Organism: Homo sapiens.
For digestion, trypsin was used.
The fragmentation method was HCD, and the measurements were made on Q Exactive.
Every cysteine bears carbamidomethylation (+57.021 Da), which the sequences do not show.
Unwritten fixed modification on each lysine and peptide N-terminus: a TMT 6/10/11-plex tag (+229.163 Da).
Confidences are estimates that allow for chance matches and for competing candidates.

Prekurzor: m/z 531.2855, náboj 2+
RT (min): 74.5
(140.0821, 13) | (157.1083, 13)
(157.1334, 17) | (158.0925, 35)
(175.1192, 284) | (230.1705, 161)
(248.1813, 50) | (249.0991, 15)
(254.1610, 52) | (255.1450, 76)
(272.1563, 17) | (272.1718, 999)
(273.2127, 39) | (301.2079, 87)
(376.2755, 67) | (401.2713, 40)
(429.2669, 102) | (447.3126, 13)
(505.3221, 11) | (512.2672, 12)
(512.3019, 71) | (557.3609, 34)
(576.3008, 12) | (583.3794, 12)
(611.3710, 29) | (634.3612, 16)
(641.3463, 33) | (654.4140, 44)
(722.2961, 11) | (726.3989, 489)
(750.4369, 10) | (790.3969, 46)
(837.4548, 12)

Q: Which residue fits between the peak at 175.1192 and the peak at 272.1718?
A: The peaks are 97.0526 apart, matching proline (P) with residue mass 97.0528.

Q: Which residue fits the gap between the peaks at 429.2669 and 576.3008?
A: The peaks are 147.0339 apart, matching methionine (M) with oxidation with residue mass 147.0354.

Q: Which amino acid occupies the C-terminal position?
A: R, arginine.

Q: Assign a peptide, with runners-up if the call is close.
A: AQM[Oxidation]VDPR, 99%

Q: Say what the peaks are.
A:
y(1) 175.1192
y(2) 272.1718
b(1) 301.2079
b(2) 429.2669
b(3) 576.3008
b(5) 790.3969
y(1)-H2O 157.1083
y(1)-NH3 158.0925
y(2)-H2O 254.1610
y(2)-NH3 255.1450
b(3)-CH4SO 512.3019
b(4)-CH4SO 611.3710
b(5)-CH4SO 726.3989
a(1) 273.2127
a(2) 401.2713
tag ion 230.1705